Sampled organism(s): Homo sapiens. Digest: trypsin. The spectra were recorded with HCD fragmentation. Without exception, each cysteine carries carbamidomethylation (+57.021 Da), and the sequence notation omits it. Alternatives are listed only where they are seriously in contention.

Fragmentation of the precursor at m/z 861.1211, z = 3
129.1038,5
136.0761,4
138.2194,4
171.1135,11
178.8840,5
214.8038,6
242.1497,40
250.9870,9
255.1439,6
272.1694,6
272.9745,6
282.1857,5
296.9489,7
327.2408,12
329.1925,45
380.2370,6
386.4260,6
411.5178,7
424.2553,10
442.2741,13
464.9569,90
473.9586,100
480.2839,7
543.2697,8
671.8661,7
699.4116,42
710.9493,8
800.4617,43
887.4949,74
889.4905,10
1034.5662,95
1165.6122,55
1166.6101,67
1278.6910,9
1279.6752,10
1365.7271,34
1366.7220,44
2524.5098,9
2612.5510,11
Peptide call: FNQDLDKVAAISLMFSTGSLIGPR at M+1 - 85%
Mods: none
Share of listed intensity explained: 63%
Order taken from the database: F1-I11, G18-L20, P23-R24
Peak labels: y10+ 1034.5662; y9+ 887.4949; y11+ M+1 1166.6101; y11+ 1165.6122; y3+ 329.1925; y13+ M+1 1366.7220; y8+ 800.4617; y7+ 699.4116; int. VAA 242.1497; y13+ 1365.7271; y4+ 442.2741; int. VA 171.1135; y12+ 1278.6910; b10-NH3++ 543.2697; y2-NH3+ 255.1439; y2+ 272.1694